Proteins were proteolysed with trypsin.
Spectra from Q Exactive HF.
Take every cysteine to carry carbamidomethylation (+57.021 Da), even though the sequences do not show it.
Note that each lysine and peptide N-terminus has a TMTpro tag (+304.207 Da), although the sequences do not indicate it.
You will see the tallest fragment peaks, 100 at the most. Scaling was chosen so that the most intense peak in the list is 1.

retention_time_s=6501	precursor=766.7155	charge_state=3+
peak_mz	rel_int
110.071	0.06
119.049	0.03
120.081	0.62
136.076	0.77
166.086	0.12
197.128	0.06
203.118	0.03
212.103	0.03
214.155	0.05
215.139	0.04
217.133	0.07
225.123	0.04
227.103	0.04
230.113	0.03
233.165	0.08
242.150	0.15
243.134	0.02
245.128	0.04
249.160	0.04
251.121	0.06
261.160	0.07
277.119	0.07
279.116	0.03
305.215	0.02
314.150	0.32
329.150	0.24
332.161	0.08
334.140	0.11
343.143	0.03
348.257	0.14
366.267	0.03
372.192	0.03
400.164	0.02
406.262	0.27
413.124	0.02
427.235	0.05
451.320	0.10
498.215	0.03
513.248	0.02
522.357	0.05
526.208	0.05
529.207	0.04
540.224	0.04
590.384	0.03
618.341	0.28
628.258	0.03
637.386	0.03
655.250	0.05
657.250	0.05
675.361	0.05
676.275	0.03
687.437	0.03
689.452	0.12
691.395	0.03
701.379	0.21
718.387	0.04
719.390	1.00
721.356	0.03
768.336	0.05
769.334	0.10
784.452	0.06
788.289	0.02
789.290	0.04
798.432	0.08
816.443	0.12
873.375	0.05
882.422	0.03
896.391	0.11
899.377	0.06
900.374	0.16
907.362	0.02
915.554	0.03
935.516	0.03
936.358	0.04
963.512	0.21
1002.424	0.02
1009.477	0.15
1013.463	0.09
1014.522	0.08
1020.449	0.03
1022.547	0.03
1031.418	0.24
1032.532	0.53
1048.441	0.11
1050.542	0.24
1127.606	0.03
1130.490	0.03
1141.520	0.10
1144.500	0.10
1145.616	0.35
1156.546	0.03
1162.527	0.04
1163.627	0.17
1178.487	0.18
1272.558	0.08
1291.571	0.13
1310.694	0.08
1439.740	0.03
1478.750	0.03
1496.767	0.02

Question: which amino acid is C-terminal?
It is phenylalanine (F).

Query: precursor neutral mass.
2297.125 Da, from (m/z − 1.00728) × 3.

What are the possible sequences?
TPDTPFSLFEGMAGTIYF
ID confidence: 0.99

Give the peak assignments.
120.081 = Imm-F, 136.076 = Imm-Y, 166.086 = y1, 197.128 = internal TI-H2O, 212.103 = internal AGT-H2O, 215.139 = internal TI, 217.133 = internal PF-CO, 230.113 = internal AGT, 233.165 = internal LF-CO, 245.128 = internal PF, 261.160 = internal LF, 277.119 = internal FE, 305.215 = intact tag, 314.150 = internal PFS-H2O, 329.150 = y2, 332.161 = internal PFS, 334.140 = internal FEG, 406.262 = b1, 618.341 = b3, 691.395 = a4, 701.379 = b4-H2O, 719.390 = b4, 721.356 = internal PFSLFE, 798.432 = b5-H2O, 816.443 = b5, 935.516 = a6, 963.512 = b6, 1022.547 = a7, 1032.532 = b7-H2O, 1050.542 = b7, 1145.616 = b8-H2O, 1163.627 = b8, 1310.694 = b9, 1439.740 = b10, 1478.750 = b11-H2O, 1496.767 = b11

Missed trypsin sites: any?
Count: 0.